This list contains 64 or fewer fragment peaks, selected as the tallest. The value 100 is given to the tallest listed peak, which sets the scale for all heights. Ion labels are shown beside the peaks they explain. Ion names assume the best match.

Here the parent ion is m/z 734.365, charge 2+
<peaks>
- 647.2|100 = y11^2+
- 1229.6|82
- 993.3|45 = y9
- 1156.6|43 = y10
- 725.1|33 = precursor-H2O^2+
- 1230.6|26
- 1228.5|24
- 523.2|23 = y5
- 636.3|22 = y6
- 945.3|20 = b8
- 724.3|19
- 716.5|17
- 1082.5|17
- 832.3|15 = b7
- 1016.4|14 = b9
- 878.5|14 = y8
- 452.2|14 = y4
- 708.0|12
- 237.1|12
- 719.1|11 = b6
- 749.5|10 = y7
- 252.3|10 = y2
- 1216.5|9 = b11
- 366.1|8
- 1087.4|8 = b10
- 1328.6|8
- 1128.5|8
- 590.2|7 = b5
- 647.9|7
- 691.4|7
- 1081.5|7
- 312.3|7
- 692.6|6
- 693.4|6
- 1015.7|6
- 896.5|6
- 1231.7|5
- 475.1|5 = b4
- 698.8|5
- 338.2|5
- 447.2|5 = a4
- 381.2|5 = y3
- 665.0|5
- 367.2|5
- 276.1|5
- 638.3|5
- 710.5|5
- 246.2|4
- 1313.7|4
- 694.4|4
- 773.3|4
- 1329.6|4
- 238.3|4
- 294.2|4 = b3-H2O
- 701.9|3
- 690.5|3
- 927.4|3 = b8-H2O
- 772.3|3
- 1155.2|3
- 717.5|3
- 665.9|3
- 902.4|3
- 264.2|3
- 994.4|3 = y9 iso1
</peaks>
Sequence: SSHYDELLAAEAR(+6.02) - very high
PTMs: a heavy SILAC label on R13 | Formula: C56[13C]6H96N18O23 | Explained intensity: 53% | Bond coverage: 10 of 12 | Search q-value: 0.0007 | Protein: Staphylococcal nuclease domain-containing protein 1 (Snd1, Q78PY7) | Protein positions: 473-485 | Organism: Mus musculus

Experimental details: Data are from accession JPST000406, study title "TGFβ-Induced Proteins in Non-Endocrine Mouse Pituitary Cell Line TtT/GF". Taxonomy: Mus musculus. Protease: trypsin. Instrument for these spectra: LTQ Orbitrap. Fragment masses are of low resolution, good to about 0.5 m/z.